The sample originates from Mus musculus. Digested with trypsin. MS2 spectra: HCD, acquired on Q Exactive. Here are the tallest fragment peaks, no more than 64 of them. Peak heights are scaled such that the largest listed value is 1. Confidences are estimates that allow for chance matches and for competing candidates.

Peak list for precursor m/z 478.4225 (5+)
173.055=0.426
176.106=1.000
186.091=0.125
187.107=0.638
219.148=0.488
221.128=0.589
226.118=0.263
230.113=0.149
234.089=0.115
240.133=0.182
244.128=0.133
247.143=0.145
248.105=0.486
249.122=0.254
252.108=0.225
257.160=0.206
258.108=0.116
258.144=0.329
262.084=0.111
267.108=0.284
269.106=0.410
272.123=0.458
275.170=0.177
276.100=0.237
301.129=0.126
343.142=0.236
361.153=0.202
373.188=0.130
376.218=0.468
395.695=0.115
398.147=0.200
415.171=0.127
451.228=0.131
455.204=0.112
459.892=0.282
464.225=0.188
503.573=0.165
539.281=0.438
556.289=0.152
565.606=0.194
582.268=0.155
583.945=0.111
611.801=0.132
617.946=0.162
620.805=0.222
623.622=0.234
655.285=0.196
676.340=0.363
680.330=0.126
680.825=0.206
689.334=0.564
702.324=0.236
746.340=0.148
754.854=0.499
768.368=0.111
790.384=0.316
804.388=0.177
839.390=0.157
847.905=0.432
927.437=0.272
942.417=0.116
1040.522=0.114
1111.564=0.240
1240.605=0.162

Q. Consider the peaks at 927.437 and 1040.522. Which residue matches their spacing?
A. Difference 113.085, in line with leucine or isoleucine (L/I) (residue mass 113.084).

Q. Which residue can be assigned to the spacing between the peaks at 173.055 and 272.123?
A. The residue matching the gap of 99.068 is valine (V), residue mass 99.068.

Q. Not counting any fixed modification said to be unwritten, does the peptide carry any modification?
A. Yes. To report: propionamide on C6.

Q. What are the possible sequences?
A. {"GDVFTC[+71.0371]SVMHEALHNHYTQK": 0.85}

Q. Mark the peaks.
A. y2 = 275.170, y3 = 376.218, y4 = 539.281, y5 = 676.340, y5+++ = 226.118, y6 = 790.384, y6++ = 395.695, y7 = 927.437, y7++ = 464.225, y8 = 1040.522, y9 = 1111.564, y9++ = 556.289, y10 = 1240.605, y10++ = 620.805, y11++ = 689.334, y11+++ = 459.892, y12++ = 754.854, y12+++ = 503.573, y13++ = 804.388, y14++ = 847.905, y14+++ = 565.606, y15+++ = 623.622, b2 = 173.055, b3 = 272.123, y2-H2O = 257.160, y2-NH3 = 258.144, y10-H2O++ = 611.801, y11-H2O++ = 680.330, y11-NH3++ = 680.825, y12-NH3++ = 746.340, y14-NH3++ = 839.390, a3 = 244.128, internal SV = 187.107, internal VF-CO = 219.148, internal FT-CO = 221.128, internal TQ = 230.113, internal C[+71.0371]S-CO = 234.089, internal VF = 247.143, internal TC[+71.0371]-CO = 248.105, internal FT = 249.122, internal HN = 252.108, internal C[+71.0371]S = 262.084, internal HE = 267.108, internal MH = 269.106, internal TC[+71.0371] = 276.100, internal HY = 301.129, internal C[+71.0371]SV-H2O = 343.142, internal C[+71.0371]SV = 361.153, internal MHE = 398.147, internal NHY = 415.171, internal HEAL = 451.228, internal SVMH = 455.204

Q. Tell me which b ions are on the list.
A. b2 and b3.

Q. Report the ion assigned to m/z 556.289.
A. The identity of the m/z 556.289 peak is y9++: the last 9 residues (ALHNHYTQK), charge 2+.